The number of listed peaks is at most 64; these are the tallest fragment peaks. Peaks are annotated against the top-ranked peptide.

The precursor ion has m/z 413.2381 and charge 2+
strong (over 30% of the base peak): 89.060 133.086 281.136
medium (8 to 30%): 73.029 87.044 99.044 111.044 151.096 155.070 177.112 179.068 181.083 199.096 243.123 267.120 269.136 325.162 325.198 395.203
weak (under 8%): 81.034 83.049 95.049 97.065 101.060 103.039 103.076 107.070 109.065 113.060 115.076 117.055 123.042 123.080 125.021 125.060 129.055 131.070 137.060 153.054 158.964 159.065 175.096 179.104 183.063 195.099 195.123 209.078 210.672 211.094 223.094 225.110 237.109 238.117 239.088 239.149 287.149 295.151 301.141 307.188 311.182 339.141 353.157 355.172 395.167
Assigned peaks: no ion series assigned
Candidate sequences: unknown

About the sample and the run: In terms of species, the sample is from Nitrososphaera viennensis EN76. Experimental condition: strain: EN76; material: membrane fraction; medium: freshwater medium with ammonium chloride and pyruvate; setting: continuous bioreactor culture; extract: n-dodecyl-beta-D-maltoside solubilised membrane proteins, gel bands. Protein digestion was performed with trypsin. Instrument = Q Exactive HF. The peak lists were processed by MaxQuant, which moves fragments of known charge to their 1+ m/z.